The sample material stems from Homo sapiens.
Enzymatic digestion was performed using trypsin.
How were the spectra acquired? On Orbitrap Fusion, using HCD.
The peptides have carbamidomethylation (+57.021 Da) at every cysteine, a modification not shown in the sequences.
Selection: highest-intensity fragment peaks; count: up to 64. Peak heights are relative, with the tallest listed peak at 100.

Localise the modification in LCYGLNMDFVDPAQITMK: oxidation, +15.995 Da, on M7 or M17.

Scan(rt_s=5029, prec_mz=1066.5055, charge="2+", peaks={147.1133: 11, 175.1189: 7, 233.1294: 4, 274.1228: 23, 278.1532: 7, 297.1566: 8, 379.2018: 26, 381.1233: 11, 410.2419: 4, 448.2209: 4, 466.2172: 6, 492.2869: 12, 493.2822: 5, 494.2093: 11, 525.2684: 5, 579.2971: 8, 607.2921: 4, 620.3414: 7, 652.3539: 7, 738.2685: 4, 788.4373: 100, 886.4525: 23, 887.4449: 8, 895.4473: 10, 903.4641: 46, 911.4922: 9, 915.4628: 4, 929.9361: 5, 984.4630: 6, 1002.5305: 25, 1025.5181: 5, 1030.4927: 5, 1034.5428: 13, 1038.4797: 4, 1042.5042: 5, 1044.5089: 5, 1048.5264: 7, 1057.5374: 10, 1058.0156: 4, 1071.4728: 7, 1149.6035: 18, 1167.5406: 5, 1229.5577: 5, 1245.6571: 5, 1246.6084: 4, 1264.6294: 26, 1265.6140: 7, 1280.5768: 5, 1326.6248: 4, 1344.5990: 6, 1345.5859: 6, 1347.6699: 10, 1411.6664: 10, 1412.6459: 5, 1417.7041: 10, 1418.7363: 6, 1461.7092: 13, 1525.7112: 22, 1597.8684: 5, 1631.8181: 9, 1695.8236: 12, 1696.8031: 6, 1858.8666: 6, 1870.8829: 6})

The evidence from y7 at 788.4373, y8 at 903.4641 and y11 at 1264.6294 fits M7 and not M17. Result: site M7, LCYGLNM(ox)DFVDPAQITMK.

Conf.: 99%
Labelled peaks: 147.1133: y1 | 274.1228: b2 | 278.1532: y2 | 297.1566: int. PAQ | 379.2018: y3 | 381.1233: int. CYG | 410.2419: int. PAQI | 448.2209: int. YGLN | 466.2172: a4 | 492.2869: y4 | 494.2093: b4 | 579.2971: a5 | 607.2921: b5 | 620.3414: y5 | 788.4373: y7 | 903.4641: y8 | 929.9361: y16^2 | 1002.5305: y9 | 1149.6035: y10 | 1246.6084: y11-18 | 1264.6294: y11 | 1347.6699: y12-64 | 1411.6664: y12 | 1461.7092: y13-64 | 1525.7112: y13 | 1631.8181: y15-64 | 1695.8236: y15 | 1858.8666: y16